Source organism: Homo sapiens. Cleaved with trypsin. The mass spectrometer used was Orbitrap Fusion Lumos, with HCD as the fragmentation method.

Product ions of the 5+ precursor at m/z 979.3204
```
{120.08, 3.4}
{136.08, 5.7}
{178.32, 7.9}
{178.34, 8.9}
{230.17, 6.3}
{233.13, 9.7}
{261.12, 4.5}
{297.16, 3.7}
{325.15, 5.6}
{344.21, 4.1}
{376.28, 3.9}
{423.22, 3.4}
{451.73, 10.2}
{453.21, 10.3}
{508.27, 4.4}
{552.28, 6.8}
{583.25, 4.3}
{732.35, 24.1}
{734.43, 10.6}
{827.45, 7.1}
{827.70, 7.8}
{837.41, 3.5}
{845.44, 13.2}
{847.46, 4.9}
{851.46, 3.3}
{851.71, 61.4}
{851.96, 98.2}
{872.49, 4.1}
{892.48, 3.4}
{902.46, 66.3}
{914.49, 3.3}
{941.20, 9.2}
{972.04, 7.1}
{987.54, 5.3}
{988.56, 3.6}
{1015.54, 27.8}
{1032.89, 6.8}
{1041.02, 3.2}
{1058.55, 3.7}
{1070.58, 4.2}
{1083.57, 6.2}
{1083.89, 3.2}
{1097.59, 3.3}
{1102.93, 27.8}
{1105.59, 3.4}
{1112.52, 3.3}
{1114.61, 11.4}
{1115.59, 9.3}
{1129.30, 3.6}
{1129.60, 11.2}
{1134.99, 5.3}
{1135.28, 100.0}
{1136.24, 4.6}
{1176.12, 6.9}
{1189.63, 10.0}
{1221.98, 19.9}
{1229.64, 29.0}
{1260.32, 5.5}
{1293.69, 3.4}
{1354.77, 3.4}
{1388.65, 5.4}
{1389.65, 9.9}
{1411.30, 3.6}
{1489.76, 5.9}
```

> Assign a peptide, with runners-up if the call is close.
1. (+229.16)-NLC(+57.02)DLGIVDPYPPLC(+57.02)DIK(+229.16)GSYTAQFEHTILLRPTC(+57.02)K(+229.16) (prob. 99%)

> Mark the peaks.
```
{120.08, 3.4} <immonium F>
{136.08, 5.7} <immonium Y>
{178.32, 7.9} <?>
{178.34, 8.9} <?>
{230.17, 6.3} <whole tag>
{233.13, 9.7} <PY-CO internal>
{261.12, 4.5} <PY internal>
{297.16, 3.7} <?>
{325.15, 5.6} <?>
{344.21, 4.1} <b1>
{376.28, 3.9} <y1>
{423.22, 3.4} <?>
{451.73, 10.2} <?>
{453.21, 10.3} <?>
{508.27, 4.4} <?>
{552.28, 6.8} <?>
{583.25, 4.3} <PPLC(+57.02)D internal>
{732.35, 24.1} <b4>
{734.43, 10.6} <y10²⁺>
{827.45, 7.1} <?>
{827.70, 7.8} <?>
{837.41, 3.5} <?>
{845.44, 13.2} <b5>
{847.46, 4.9} <?>
{851.46, 3.3} <?>
{851.71, 61.4} <?>
{851.96, 98.2} <?>
{872.49, 4.1} <y12²⁺>
{892.48, 3.4} <?>
{902.46, 66.3} <b6>
{914.49, 3.3} <?>
{941.20, 9.2} <y20³⁺>
{972.04, 7.1} <y14²⁺>
{987.54, 5.3} <?>
{988.56, 3.6} <?>
{1015.54, 27.8} <b7>
{1032.89, 6.8} <y22³⁺>
{1041.02, 3.2} <?>
{1058.55, 3.7} <?>
{1070.58, 4.2} <y23³⁺>
{1083.57, 6.2} <?>
{1083.89, 3.2} <?>
{1097.59, 3.3} <b8-NH3>
{1102.93, 27.8} <y24³⁺>
{1105.59, 3.4} <?>
{1112.52, 3.3} <?>
{1114.61, 11.4} <b8>
{1115.59, 9.3} <?>
{1129.30, 3.6} <?>
{1129.60, 11.2} <?>
{1134.99, 5.3} <?>
{1135.28, 100.0} <y25³⁺>
{1136.24, 4.6} <?>
{1176.12, 6.9} <y18²⁺>
{1189.63, 10.0} <y26³⁺>
{1221.98, 19.9} <y27³⁺>
{1229.64, 29.0} <b9>
{1260.32, 5.5} <y28³⁺>
{1293.69, 3.4} <?>
{1354.77, 3.4} <?>
{1388.65, 5.4} <?>
{1389.65, 9.9} <?>
{1411.30, 3.6} <y20²⁺>
{1489.76, 5.9} <b11>
```

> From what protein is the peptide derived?
Methionine aminopeptidase 2 (METAP2, P50579), residues 434 to 469.

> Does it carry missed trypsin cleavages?
1, after K18.